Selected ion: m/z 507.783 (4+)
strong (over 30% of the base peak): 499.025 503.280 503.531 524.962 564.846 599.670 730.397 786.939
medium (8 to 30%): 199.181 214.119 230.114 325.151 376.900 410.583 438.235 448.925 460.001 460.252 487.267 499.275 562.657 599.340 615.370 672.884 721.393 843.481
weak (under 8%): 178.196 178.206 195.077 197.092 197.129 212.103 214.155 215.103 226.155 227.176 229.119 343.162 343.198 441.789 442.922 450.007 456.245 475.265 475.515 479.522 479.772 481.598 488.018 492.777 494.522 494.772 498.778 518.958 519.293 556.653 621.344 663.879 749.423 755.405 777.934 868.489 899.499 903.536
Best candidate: [Acetyl]-ATQIIDDTPKTKGKRSGLG (prob. 90%)
Chemical formula: C86H150N26O30; Theoretical neutral mass: 2027.1011 Da; Matched intensity: 70%; Taxon: Physcomitrium patens; Neutral mass: 2027.103 Da
Ion assignments: 903.536 (y9), 564.846 (y11^2+), 376.900 (y11^3+), 615.370 (y12^2+), 410.583 (y12^3+), 672.884 (y13^2+), 448.925 (y13^3+), 730.397 (y14^2+), 487.267 (y14^3+), 786.939 (y15^2+), 524.962 (y15^3+), 843.481 (y16^2+), 562.657 (y16^3+), 479.522 (y18^4+), 215.103 (b2), 343.162 (b3), 456.245 (b4), 663.879 (y13-H2O^2+), 721.393 (y14-H2O^2+), 777.934 (y15-H2O^2+), 197.092 (b2-H2O), 325.151 (b3-H2O), 438.235 (b4-H2O), 503.280 (precursor-H2O^4+), 503.531 (precursor-NH3^4+), 199.181 (internal II-CO), 212.103 (internal TQ-H2O), 226.155 (internal PK), 227.176 (internal II), 229.119 (internal ID), 230.114 (internal TQ), 343.198 (internal TQI), 479.772 (y18^4+ isotope)

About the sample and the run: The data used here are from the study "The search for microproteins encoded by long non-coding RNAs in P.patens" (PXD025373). Sample source (organism): Physcomitrium patens. Protease digestion: not performed. Instrument: Q Exactive HF, HCD.